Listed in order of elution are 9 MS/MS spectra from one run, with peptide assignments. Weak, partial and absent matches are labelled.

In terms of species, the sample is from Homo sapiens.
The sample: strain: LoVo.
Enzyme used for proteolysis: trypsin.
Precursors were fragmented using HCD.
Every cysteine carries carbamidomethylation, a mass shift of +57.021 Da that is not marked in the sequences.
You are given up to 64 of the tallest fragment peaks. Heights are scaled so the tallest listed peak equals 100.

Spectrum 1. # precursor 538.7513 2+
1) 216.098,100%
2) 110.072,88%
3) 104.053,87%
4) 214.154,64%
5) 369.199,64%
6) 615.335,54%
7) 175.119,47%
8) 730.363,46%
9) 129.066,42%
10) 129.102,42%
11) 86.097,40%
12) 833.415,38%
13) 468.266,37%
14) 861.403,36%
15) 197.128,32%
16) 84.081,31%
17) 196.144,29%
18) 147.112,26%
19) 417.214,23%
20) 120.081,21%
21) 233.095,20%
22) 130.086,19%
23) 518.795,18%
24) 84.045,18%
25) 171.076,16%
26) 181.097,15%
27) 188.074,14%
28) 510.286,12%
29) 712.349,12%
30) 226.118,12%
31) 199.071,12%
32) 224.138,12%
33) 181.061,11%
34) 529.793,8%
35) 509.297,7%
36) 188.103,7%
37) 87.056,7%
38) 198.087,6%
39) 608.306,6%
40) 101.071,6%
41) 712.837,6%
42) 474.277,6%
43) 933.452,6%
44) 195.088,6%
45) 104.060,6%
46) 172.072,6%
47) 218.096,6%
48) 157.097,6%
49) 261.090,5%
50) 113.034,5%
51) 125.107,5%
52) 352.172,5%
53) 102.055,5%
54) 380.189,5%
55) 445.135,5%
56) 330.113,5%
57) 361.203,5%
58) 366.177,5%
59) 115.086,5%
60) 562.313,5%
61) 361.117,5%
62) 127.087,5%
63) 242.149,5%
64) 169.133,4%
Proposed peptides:
* TNMDFVGHR (confident, 99%)
PTMs: none
Share of listed intensity explained: 53%
Bond coverage: 6 of 8
Organism: Homo sapiens
Order not shown by the fragments: T1-N2, G7-H8
Ion assignments: 87.056 immonium N | 104.053 immonium M | 110.072 immonium H | 120.081 immonium F | 129.102 int(VG-28) | 157.097 int(VG) | 175.119 y1 | 188.103 a2 | 195.088 int(GH) | 198.087 b2-18 | 199.071 b2-17 | 216.098 b2 | 330.113 b3-17 | 352.172 y3-17 | 361.117 int(NMD) | 369.199 y3 | 445.135 b4-17 | 468.266 y4 | 615.335 y5 | 712.349 y6-18 | 730.363 y6 | 861.403 y7

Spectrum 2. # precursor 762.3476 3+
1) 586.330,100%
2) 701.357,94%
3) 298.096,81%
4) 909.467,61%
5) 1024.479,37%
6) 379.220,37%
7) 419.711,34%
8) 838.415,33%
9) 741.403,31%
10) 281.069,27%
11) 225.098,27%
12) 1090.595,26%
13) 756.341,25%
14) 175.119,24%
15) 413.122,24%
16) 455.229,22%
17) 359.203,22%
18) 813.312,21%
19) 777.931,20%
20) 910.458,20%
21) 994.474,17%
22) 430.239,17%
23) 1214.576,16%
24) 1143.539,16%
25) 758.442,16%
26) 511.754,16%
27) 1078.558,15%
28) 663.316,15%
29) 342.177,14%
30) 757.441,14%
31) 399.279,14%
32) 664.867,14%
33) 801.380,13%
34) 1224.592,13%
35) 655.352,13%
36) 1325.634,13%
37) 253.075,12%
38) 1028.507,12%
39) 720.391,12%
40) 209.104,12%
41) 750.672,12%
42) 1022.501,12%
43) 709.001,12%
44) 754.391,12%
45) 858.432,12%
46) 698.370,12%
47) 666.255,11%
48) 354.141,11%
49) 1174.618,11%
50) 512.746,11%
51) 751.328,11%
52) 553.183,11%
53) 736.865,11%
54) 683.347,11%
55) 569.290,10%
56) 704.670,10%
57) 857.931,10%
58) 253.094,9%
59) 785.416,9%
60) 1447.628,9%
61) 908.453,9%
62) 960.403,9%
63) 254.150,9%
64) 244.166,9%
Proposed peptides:
* CHDGTIEFTSIDAHN[Deamidated]GVAPSR (confident, 99%)
PTMs: deamidation on N15
Share of listed intensity explained: 66%
Bond coverage: 18 of 20
Organism: Homo sapiens
Order not shown by the fragments: G16-V17, P19-S20
Ion assignments: 175.119 y1 | 209.104 int(AH) | 225.098 int(HD-28) | 253.094 int(HD) | 298.096 b2 | 342.177 y3-17 | 359.203 y3 | 413.122 b3 | 419.711 y8^2+ | 430.239 y4 | 455.229 y9^2+ | 512.746 y10^2+ | 553.183 b5-18 | 569.290 y11^2+ | 586.330 y6 | 663.316 y13^2+ | 666.255 b6-18 | 683.347 y7-18 | 701.357 y7 | 709.001 y20^3+ | 736.865 y14^2+ | 756.341 parent-18^3+ | 801.380 y15^2+ | 813.312 b7 | 838.415 y8 | 857.931 y16^2+ | 858.432 y16^2+ iso1 | 908.453 y17^2+ | 909.467 y9 | 960.403 b8 | 994.474 y19^2+ | 1024.479 y10 | 1224.592 y12 | 1325.634 y13 | 1447.628 b13

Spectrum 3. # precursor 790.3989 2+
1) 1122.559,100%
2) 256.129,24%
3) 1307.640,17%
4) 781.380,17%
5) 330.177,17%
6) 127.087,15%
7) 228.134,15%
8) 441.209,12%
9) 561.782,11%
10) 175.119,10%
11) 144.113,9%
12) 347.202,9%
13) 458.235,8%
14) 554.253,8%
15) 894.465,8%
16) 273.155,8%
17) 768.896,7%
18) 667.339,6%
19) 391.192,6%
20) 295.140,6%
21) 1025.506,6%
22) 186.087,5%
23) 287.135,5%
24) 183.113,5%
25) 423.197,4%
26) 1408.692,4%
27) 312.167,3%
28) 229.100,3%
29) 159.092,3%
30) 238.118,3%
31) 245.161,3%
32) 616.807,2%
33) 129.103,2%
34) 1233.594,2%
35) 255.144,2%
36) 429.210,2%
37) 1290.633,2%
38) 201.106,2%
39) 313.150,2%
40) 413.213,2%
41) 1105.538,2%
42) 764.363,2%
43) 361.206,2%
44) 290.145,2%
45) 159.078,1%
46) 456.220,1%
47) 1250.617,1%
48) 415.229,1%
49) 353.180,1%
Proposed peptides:
* [Carbamyl]-KTGQPMINLYTDR (confident, 99%)
PTMs: carbamylation on the N-terminus
Share of listed intensity explained: 83%
Bond coverage: 12 of 12
Organism: Homo sapiens
Order not shown by the fragments: none
Ion assignments: 144.113 a1 | 159.078 int(TG) | 175.119 y1 | 186.087 int(GQ) | 201.106 int(PM-28) | 228.134 int(IN) | 229.100 int(PM) | 245.161 a2 | 255.144 b2-18 | 256.129 b2-17 | 273.155 b2 | 287.135 int(TGQ) | 290.145 y2 | 312.167 b3-18 | 313.150 b3-17 | 330.177 b3 | 391.192 y3 | 441.209 b4-17 | 458.235 b4 | 554.253 y4 | 561.782 y9^2+ | 616.807 y10-18^2+ | 667.339 y5 | 764.363 y6-17 | 781.380 y6 | 894.465 y7 | 1025.506 y8 | 1105.538 y9-17 | 1122.559 y9 | 1233.594 y10-17 | 1250.617 y10 | 1307.640 y11 | 1408.692 y12

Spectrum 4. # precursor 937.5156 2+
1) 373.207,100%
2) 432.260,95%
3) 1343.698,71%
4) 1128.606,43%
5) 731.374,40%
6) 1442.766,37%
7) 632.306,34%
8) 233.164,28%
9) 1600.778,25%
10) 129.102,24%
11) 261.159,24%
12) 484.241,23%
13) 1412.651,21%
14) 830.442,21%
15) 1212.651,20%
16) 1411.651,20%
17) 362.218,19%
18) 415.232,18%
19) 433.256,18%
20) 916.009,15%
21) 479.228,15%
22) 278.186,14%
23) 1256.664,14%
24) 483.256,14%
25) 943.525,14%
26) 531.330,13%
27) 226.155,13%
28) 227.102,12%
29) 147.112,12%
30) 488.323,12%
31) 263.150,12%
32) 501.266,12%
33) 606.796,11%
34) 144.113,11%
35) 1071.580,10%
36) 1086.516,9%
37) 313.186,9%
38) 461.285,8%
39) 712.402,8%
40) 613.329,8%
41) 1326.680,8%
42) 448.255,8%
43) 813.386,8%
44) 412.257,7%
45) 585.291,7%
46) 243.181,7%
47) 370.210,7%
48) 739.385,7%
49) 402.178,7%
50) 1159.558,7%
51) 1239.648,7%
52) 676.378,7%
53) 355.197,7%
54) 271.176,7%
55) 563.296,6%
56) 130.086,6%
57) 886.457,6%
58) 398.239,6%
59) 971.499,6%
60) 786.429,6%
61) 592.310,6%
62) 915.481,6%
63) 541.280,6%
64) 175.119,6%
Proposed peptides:
* [Carbamyl]-FLKVSQGQLVVMQPEK (leaning, 80%)
* FLK[Carbamyl]VSQGQLVVMQPEK (doubtful, 20%)
Positional isomers that this scan does not fully resolve.
Organism: Homo sapiens
Ion assignments for the first candidate: 129.102 y1-18 | 130.086 y1-17 | 147.112 y1 | 227.102 int(PE) | 355.197 y3-18 | 373.207 y3 | 398.239 int(GQLV) | 415.232 b3-17 | 432.260 b3 | 483.256 y4-18 | 484.241 y4-17 | 501.266 y4 | 531.330 b4 | 632.306 y5 | 731.374 y6 | 830.442 y7 | 943.525 y8 | 1071.580 y9 | 1128.606 y10 | 1239.648 y11-17 | 1256.664 y11 | 1326.680 y12-17 | 1343.698 y12 | 1442.766 y13

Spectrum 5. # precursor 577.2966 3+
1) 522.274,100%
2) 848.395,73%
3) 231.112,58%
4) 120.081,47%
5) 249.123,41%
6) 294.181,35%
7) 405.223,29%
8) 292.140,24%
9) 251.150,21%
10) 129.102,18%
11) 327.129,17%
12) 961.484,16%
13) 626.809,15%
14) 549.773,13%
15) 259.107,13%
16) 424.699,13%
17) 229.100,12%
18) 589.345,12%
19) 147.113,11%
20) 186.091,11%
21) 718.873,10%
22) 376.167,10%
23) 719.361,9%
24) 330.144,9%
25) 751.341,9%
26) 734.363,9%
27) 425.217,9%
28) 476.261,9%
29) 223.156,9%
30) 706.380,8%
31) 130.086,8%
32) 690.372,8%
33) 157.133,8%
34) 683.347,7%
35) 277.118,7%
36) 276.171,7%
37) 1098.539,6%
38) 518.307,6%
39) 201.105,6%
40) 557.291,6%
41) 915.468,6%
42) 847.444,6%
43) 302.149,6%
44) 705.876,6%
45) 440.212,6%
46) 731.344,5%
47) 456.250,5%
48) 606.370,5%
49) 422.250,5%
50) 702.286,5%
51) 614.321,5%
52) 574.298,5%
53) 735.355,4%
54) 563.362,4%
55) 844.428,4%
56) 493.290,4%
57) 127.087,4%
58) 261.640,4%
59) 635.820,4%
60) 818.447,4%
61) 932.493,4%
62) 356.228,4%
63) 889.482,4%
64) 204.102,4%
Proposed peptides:
* EFALK[Carbamyl]HLPNDPMFK (tentative, 60%)
* [Carbamyl]-EFALKHLPNDPMFK (tentative, 40%)
Positional isomers that this scan does not fully resolve.
Organism: Homo sapiens
Ion assignments for the first candidate: 120.081 immonium F | 129.102 y1-18 | 130.086 y1-17 | 147.113 y1 | 201.105 int(PM-28) | 223.156 int(HL-28) | 229.100 int(PM) | 249.123 a2 | 251.150 int(HL) | 259.107 b2-18 | 261.640 y4^2+ | 276.171 y2-18 | 277.118 b2 | 294.181 y2 | 327.129 int(PND) | 330.144 b3-18 | 356.228 int(ALK[Carbamyl]) | 376.167 int(PMF) | 422.250 int(LK[Carbamyl]H) | 424.699 y7^2+ | 425.217 y3 | 440.212 int(LPND) | 493.290 int(ALK[Carbamyl]H) | 522.274 y4 | 549.773 y9^2+ | 626.809 y10-17^2+ | 683.347 y11-17^2+ | 702.286 int(PNDPMF) | 718.873 y12-17^2+ | 751.341 y6 | 848.395 y7 | 961.484 y8 | 1098.539 y9

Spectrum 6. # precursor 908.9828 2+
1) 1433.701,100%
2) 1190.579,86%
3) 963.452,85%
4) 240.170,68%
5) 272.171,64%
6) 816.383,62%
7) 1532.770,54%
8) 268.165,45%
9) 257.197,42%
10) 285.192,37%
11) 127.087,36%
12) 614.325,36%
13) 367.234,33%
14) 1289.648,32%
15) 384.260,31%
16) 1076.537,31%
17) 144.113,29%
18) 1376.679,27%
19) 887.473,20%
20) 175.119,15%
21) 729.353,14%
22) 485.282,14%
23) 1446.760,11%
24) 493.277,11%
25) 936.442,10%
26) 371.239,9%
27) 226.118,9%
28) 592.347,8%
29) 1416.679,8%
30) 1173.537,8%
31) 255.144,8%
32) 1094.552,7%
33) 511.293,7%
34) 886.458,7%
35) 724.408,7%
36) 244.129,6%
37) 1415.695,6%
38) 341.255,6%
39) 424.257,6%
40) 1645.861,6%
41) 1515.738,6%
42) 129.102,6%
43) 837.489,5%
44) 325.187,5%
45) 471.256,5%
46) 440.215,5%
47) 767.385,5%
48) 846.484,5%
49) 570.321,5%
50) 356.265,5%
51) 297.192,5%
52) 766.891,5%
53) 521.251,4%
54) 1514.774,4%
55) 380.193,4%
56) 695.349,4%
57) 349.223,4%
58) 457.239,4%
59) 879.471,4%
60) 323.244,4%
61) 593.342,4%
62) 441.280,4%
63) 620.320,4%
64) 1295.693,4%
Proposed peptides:
* [Carbamyl]-KLVGSVNLFSDENVPR (confident, 99%)
PTMs: carbamylation on the N-terminus
Share of listed intensity explained: 77%
Bond coverage: 15 of 15
Organism: Homo sapiens
Order not shown by the fragments: none
Ion assignments: 144.113 a1 | 175.119 y1 | 226.118 int(VGS-18) | 244.129 int(VGS) | 255.144 y2-17 | 257.197 a2 | 268.165 b2-17 | 272.171 y2 | 285.192 b2 | 356.265 a3 | 367.234 b3-17 | 371.239 y3 | 384.260 b3 | 424.257 b4-17 | 440.215 int(ENVP) | 441.280 b4 | 485.282 y4 | 511.293 b5-17 | 614.325 y5 | 729.353 y6 | 766.891 y14^2+ | 816.383 y7 | 837.489 b8-17 | 963.452 y8 | 1076.537 y9 | 1190.579 y10 | 1289.648 y11 | 1376.679 y12 | 1415.695 y13-18 | 1416.679 y13-17 | 1433.701 y13 | 1515.738 y14-17 | 1532.770 y14 | 1645.861 y15

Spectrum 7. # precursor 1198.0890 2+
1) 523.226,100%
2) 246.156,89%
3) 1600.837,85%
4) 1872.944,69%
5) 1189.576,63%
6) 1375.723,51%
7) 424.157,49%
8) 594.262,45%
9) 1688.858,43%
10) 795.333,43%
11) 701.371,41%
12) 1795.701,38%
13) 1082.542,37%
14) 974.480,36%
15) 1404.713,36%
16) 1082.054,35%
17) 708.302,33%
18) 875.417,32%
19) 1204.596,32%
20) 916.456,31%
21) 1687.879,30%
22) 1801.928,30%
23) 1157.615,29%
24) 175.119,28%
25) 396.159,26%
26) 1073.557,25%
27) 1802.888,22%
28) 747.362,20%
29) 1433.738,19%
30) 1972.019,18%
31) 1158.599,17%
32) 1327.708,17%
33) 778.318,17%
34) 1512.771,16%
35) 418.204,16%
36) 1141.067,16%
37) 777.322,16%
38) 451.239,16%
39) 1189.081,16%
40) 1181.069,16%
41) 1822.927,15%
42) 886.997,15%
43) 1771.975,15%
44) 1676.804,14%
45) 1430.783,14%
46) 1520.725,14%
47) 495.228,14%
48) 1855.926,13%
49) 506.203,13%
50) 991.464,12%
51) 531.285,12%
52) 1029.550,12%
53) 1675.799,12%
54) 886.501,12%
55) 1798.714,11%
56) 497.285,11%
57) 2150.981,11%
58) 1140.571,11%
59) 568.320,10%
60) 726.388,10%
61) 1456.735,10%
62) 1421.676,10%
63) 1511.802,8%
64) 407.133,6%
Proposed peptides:
* N[Deamidated]GNHVANSPVSIMVVQSEIGDAR (tentative, 60%)
* NGN[Deamidated]HVANSPVSIMVVQSEIGDAR (doubtful, 35%)
Positional isomers that this scan does not fully resolve.
Organism: Homo sapiens
Ion assignments for the first candidate: 175.119 y1 | 246.156 y2 | 396.159 a4 | 407.133 b4-17 | 418.204 y4 | 424.157 b4 | 495.228 a5 | 506.203 b5-17 | 523.226 b5 | 531.285 y5 | 594.262 b6 | 708.302 b7 | 747.362 y7 | 777.322 b8-18 | 778.318 b8-17 | 795.333 b8 | 875.417 y8 | 974.480 y9 | 991.464 b10 | 1073.557 y10 | 1140.571 y22^2+ | 1141.067 y22^2+ iso1 | 1189.081 parent-18^2+ | 1189.576 parent-17^2+ | 1204.596 y11 | 1404.713 y13 | 1421.676 b14 | 1600.837 y15 | 1687.879 y16 | 1801.928 y17 | 1855.926 y18-17 | 1872.944 y18 | 1972.019 y19

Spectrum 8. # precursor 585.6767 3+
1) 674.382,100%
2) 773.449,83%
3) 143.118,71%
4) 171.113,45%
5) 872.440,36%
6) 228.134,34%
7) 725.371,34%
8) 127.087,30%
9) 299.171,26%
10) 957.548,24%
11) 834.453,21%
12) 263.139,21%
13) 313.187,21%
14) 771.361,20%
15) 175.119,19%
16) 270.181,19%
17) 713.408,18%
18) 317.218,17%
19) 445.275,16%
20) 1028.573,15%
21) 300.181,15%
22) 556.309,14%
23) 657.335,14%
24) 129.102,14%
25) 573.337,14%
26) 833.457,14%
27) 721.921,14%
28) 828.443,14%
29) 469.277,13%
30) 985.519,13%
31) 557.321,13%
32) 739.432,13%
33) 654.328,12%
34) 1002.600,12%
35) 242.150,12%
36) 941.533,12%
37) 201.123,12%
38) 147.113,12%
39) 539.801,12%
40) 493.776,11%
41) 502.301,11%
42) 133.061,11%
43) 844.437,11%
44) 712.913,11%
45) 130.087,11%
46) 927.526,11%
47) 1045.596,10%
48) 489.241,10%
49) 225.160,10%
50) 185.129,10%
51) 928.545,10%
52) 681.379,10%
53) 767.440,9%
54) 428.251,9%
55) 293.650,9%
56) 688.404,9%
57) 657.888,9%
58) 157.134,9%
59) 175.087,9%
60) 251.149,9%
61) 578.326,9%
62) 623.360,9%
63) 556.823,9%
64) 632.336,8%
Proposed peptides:
* [Carbamyl]-GLVQALQTKVTQQGLK (fairly confident, 95%)
* GLVQALQTK[Carbamyl]VTQQGLK (doubtful, 5%)
Positional isomers that this scan does not fully resolve.
PTMs: carbamylation on the N-terminus
Share of listed intensity explained: 36%
Bond coverage: 9 of 15
Organism: Homo sapiens
Order not shown by the fragments: G1-V3, A5-Q7, T8-K9, G14-L15
Ion assignments for the first candidate: 129.102 y1-18 | 130.087 y1-17 | 147.113 y1 | 299.171 int(VQA) | 313.187 b3 | 317.218 y3 | 428.251 y4-17 | 445.275 y4 | 556.309 y5-17 | 556.823 y10-18^2+ | 557.321 y10-17^2+ | 573.337 y5 | 657.888 y12^2+ | 674.382 y6 | 712.913 y13-18^2+ | 713.408 y13-17^2+ | 721.921 y13^2+ | 773.449 y7 | 1002.600 y9

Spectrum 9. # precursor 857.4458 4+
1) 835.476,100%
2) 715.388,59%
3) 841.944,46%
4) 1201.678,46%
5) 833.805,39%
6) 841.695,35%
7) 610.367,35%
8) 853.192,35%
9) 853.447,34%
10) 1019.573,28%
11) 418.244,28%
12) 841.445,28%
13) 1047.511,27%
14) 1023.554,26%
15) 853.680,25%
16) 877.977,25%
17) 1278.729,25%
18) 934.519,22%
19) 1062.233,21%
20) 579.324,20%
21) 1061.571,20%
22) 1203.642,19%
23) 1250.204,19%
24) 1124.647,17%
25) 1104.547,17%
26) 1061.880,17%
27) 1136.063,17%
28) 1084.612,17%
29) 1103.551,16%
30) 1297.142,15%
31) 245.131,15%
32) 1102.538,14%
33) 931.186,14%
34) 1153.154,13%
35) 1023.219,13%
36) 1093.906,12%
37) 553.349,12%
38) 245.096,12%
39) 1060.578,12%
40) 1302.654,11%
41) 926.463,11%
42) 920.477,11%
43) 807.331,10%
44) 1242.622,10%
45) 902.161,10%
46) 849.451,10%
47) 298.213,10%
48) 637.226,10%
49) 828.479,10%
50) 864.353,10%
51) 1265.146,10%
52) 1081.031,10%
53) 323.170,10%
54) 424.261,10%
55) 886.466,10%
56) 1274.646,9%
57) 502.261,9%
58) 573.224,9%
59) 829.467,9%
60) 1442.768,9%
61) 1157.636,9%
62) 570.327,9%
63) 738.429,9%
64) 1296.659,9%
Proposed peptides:
* M[Oxidation]PDGGYPHGPPGPLGLLGVRPGMPPQPQGPAPLR (confident, 99%)
PTMs: oxidation on M1
Share of listed intensity explained: 62%
Bond coverage: 20 of 33
Organism: Homo sapiens
Order not shown by the fragments: G4-Y6, P7-H8, P13-L14, G15-L16, V19-R20, P21-M23, P25-Q26, P30-R34
Ion assignments: 245.096 b2 | 323.170 int(PPQ) | 418.244 y8^2+ | 553.349 y5 | 579.324 y11^2+ | 610.367 y6 | 637.226 b6 | 738.429 y7 | 833.805 y25^3+ | 835.476 y8 | 841.445 parent-64^4+ | 841.695 parent-64^4+ iso1 | 841.944 parent-64^4+ iso2 | 849.451 y16^2+ | 853.192 parent-17^4+ | 853.447 parent-17^4+ iso1 | 877.977 y17^2+ | 934.519 y18^2+ | 1019.573 y20^2+ | 1023.219 y31^3+ | 1023.554 y31^3+ iso1 | 1060.578 y10 | 1061.571 y32^3+ | 1093.906 y33^3+ | 1124.647 y22^2+ | 1153.154 y23^2+ | 1157.636 y11 | 1201.678 y24^2+ | 1250.204 y25^2+ | 1278.729 y26^2+ | 1296.659 b26^2+ | 1442.768 y14